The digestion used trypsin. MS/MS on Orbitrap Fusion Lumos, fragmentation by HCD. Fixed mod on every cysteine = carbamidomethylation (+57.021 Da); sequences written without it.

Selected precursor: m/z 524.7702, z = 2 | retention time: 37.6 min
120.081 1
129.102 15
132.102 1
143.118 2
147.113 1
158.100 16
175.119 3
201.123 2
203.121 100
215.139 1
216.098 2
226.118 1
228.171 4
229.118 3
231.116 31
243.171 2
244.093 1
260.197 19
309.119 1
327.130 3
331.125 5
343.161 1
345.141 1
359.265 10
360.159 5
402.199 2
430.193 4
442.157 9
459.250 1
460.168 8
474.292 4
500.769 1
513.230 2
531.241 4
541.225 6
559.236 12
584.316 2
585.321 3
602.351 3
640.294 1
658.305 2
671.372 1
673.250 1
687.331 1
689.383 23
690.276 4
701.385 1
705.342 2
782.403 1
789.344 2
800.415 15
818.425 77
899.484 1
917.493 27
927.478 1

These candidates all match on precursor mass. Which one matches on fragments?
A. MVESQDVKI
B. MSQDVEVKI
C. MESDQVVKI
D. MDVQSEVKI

Answer: A

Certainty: high
Identified fragments:
132.10: y1
201.12: int VE-28
203.12: a2
216.10: int SQ
228.17: int VK
229.12: int VE
231.12: b2
243.17: y2-17
244.09: int QD
260.20: y2
327.13: int ESQ-18
331.13: int SQD
343.16: int QDV
345.14: int ESQ
359.27: y3
360.16: b3
430.19: int SQDV
459.25: y8^2
460.17: int ESQD
474.29: y4
585.32: y5-17
602.35: y5
671.37: y6-18
673.25: b6-17
689.38: y6
690.28: b6
789.34: b7
800.42: y7-18
818.43: y7
899.48: y8-18
917.49: y8